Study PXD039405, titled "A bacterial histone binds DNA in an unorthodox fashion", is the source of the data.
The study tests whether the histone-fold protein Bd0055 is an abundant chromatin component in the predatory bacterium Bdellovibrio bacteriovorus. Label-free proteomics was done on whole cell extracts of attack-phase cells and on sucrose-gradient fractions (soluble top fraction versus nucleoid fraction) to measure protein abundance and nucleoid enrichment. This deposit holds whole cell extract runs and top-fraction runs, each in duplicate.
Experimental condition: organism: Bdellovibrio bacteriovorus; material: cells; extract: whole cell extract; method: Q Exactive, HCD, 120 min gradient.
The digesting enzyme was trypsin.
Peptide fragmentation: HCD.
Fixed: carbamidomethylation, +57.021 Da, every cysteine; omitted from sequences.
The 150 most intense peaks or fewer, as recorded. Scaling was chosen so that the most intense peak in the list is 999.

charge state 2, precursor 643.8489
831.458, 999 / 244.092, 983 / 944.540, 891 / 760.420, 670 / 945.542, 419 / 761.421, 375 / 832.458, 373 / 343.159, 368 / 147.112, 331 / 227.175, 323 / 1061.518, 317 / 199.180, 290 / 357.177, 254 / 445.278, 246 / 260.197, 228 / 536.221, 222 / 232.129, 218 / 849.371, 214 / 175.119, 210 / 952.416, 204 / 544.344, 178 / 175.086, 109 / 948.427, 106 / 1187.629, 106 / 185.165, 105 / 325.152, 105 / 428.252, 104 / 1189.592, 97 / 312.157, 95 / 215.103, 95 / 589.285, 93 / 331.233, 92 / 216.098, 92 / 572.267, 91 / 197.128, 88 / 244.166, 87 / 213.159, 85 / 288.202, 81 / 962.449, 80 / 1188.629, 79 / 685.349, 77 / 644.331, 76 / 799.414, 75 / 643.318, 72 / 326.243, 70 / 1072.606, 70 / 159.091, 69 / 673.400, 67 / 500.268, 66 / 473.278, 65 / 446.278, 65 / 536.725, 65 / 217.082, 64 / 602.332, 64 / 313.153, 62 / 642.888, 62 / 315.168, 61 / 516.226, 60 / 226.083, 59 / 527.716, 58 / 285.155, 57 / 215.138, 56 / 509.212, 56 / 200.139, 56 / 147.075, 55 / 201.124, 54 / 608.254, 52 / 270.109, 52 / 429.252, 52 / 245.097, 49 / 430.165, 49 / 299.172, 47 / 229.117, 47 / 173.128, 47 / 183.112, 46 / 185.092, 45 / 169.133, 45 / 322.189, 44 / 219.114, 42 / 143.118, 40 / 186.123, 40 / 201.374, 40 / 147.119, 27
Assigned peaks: y1+ (147.112), internal-EV-CO (201.124), b2+ (215.103), internal-N(deam)Q-CO (216.098), internal-SE (217.082), internal-EV (229.117), internal-N(deam)Q (244.092), internal-N(deam)Q isotope (245.097), y2+ (260.197), internal-VNA (285.155), internal-NAL (299.172), a3+ (315.168), b3-H2O+ (325.152), y3+ (331.233), b3+ (343.159), internal-N(deam)QL (357.177), y4-NH3+ (428.252), y4-NH3+ isotope (429.252), y4+ (445.278), y4+ isotope (446.278), y5+ (544.344), y7+ (760.420), y7+ isotope (761.421), y8+ (831.458), y8+ isotope (832.458), y9+ (944.540), y9+ isotope (945.542), y10+ (1072.606), y11+ (1187.629), y11+ isotope (1188.629)
Peptide call: VN(deam)QLASEVNALK (prob. 99%)
Modified residues: deamidation on N2
Calculated monoisotopic mass: 1285.6878 Da
Error: -3.5 ppm
Backbone bonds with an ion: 10 of 11
Taxon: Bdellovibrio bacteriovorus
Precursor neutral mass: 1285.683 Da
Order not fixed by the main ion series: S6-E7